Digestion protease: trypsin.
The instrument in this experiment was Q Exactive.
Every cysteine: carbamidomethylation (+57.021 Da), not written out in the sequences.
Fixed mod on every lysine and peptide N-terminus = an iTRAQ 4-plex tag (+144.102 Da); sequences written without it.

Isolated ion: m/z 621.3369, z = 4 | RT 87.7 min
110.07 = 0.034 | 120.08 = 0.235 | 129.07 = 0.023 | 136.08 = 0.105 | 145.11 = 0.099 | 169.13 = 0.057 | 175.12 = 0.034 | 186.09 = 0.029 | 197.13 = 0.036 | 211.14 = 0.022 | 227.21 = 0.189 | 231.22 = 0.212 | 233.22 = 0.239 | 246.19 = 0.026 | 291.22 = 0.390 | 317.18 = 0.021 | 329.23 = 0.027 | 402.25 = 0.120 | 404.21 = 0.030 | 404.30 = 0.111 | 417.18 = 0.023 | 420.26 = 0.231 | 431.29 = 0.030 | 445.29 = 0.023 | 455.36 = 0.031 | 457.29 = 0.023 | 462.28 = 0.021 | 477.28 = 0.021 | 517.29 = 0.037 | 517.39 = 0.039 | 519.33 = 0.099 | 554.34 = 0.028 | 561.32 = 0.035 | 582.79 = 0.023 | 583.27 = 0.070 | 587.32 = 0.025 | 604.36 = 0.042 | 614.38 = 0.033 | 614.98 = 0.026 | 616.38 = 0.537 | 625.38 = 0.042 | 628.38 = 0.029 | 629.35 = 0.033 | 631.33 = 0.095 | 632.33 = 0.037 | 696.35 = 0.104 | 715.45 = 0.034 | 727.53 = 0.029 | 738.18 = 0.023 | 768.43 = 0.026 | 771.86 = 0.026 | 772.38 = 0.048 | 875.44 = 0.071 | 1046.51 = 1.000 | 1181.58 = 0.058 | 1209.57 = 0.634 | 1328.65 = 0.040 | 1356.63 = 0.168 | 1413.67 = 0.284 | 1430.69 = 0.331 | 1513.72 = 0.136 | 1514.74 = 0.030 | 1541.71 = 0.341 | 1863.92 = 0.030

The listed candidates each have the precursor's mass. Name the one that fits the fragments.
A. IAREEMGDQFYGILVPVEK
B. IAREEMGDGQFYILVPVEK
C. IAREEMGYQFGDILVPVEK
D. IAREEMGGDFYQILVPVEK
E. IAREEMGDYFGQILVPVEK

E = IAREEMGDYFGQILVPVEK. b and y ions matched to peaks: 9 for A, 9 for B, 8 for C, 9 for D and 12 for E.

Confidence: 99%
Matched peaks: [(1046.51, "b8"), (1209.57, "b9"), (616.38, "y4"), (291.22, "y1"), (1541.71, "b12"), (1413.67, "b11"), (120.08, "immonium F"), (420.26, "y2"), (1356.63, "b10"), (1513.72, "a12"), (402.25, "y2-18"), (136.08, "immonium Y"), (519.33, "y3"), (145.11, "intact tag"), (875.44, "b14-18^2+"), (1181.58, "a9"), (169.13, "internal VP-28"), (1328.65, "a10"), (197.13, "internal VP"), (715.45, "y5"), (614.38, "b4"), (628.38, "y10-18^2+"), (186.09, "internal GQ"), (329.23, "b2")]